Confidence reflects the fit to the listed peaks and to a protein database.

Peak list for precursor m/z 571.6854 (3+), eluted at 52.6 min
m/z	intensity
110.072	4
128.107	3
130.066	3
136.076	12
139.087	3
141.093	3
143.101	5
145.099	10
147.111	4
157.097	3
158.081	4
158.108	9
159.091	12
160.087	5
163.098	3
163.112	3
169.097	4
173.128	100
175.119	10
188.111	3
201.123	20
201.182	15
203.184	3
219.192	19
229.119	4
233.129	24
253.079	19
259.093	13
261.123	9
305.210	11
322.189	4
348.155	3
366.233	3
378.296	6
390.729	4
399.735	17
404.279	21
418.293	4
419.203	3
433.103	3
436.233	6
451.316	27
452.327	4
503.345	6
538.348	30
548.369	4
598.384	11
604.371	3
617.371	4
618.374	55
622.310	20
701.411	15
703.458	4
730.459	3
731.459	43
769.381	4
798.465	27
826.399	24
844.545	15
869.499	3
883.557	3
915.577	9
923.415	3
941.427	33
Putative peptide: [iTRAQ8plex]-VVDLLAPYSK[iTRAQ8plex] (99%)
Modifications: an iTRAQ 8-plex tag on the N-terminus and an iTRAQ 8-plex tag on K10; Calculated mass: 1712.0334 Da; Explained intensity: 39%; Cleavages seen: 9 of 9; Neutral mass: 1712.034 Da; Order not fixed by the main ion series: none
Ions assigned:
110.072	4	?
128.107	3	?
130.066	3	?
136.076	12	immonium Y
139.087	3	?
141.093	3	?
143.101	5	?
145.099	10	?
147.111	4	?
157.097	3	?
158.081	4	?
158.108	9	?
159.091	12	?
160.087	5	?
163.098	3	?
163.112	3	?
169.097	4	?
173.128	100	?
175.119	10	?
188.111	3	?
201.123	20	?
201.182	15	?
203.184	3	?
219.192	19	?
229.119	4	?
233.129	24	?
253.079	19	?
259.093	13	?
261.123	9	?
305.210	11	intact tag
322.189	4	?
348.155	3	internal PYS
366.233	3	?
378.296	6	?
390.729	4	y4-H2O++
399.735	17	y4++
404.279	21	b1
418.293	4	?
419.203	3	?
433.103	3	?
436.233	6	?
451.316	27	y1
452.327	4	?
503.345	6	b2
538.348	30	y2
548.369	4	?
598.384	11	?
604.371	3	?
617.371	4	?
618.374	55	b3
622.310	20	?
701.411	15	y3
703.458	4	?
730.459	3	?
731.459	43	b4
769.381	4	?
798.465	27	y4
826.399	24	?
844.545	15	b5
869.499	3	y5
883.557	3	?
915.577	9	b6
923.415	3	?
941.427	33	?

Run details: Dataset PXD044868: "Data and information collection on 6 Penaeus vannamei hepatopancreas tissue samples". This one is from Penaeus vannamei. The sample: material: hepatopancreas; treatment: white spot syndrome virus infection; time: 12 h post infection. Digest: trypsin. MS instrument: Q Exactive HF.